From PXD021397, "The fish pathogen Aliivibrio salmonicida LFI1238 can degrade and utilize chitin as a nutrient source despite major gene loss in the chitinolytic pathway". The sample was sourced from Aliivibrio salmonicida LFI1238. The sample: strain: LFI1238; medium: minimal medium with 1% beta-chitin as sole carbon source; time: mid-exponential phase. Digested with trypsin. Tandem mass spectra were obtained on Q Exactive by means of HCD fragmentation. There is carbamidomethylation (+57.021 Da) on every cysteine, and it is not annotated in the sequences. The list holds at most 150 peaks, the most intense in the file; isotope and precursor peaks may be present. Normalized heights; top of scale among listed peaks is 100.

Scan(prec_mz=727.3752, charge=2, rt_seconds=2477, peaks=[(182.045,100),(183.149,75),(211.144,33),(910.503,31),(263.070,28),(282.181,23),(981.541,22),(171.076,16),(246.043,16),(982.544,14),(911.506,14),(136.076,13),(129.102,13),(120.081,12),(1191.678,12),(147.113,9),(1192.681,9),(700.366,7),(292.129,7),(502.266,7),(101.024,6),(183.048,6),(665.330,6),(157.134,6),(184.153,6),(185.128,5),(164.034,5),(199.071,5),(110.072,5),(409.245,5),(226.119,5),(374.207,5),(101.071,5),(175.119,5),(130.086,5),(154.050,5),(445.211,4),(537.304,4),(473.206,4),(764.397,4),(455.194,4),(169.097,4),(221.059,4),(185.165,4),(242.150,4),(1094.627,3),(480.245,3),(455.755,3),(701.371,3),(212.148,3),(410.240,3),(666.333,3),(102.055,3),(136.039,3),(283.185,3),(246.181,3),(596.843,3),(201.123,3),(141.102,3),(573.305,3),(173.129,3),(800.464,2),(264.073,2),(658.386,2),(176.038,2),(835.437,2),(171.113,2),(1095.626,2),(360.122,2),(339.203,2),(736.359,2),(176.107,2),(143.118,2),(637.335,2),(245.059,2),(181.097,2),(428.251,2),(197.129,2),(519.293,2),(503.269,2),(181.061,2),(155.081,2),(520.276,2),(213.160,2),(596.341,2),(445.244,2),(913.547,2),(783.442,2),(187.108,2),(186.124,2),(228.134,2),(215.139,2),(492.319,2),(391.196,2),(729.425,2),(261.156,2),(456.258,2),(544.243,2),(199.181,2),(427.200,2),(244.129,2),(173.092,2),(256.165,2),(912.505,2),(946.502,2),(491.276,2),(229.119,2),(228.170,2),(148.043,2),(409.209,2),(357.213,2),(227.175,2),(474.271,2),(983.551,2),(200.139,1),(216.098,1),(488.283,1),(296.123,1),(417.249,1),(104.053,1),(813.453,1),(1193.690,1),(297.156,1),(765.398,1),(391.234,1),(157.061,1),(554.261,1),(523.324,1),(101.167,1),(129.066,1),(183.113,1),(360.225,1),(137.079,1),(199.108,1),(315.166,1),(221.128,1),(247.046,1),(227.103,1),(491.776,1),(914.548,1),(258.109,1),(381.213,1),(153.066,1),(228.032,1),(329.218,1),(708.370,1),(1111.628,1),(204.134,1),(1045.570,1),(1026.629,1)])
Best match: DM[Oxidation]PIAPIYQYVK [secure]
Mods: oxidation on M2
Chemical formula: C68H104N14O19S
Monoisotopic mass: 1452.7323 Da
Precursor mass error: +2.4 ppm
Share of listed intensity explained: 42%
Cleavages seen: 10 of 11
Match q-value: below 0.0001
Measured neutral mass: 1452.736 Da
Order not fixed by the main ion series: D1-M2
Labelled peaks:
101.07	Imm-Q
104.05	Imm-M
129.10	y1-H2O
130.09	y1-NH3
136.08	Imm-Y
137.08	Imm-Y M+1
147.11	y1
199.07	b2-CH4SO
228.17	y2-H2O
245.06	b2-H2O
246.18	y2
263.07	b2
264.07	b2 M+1
282.18	internal-PIA
283.19	internal-PIA M+1
296.12	b3-CH4SO
360.12	b3
374.21	internal-PIY
391.20	internal-QYV
391.23	y3-H2O
409.21	b4-CH4SO
409.25	y3
445.21	a4
445.24	internal-APIY
455.19	b4-H2O
455.76	y7++
456.26	y7++ M+1
473.21	b4
480.25	b5-CH4SO
491.28	y8++
491.78	y8++ M+1
492.32	internal-PIAPI
502.27	internal-PIYQ
503.27	internal-PIYQ M+1
519.29	y4-H2O
520.28	y4-NH3
537.30	y4
544.24	b5
554.26	internal-YQYV
596.34	y10++
596.84	y10++ M+1
665.33	internal-PIYQY
666.33	internal-PIYQY M+1
700.37	y5
701.37	y5 M+1
764.40	internal-PIYQYV
765.40	internal-PIYQYV M+1
813.45	y6
910.50	y7
911.51	y7 M+1
912.51	y7 M+2
981.54	y8
982.54	y8 M+1
983.55	y8 M+2
1094.63	y9
1095.63	y9 M+1
1191.68	y10
1192.68	y10 M+1
1193.69	y10 M+2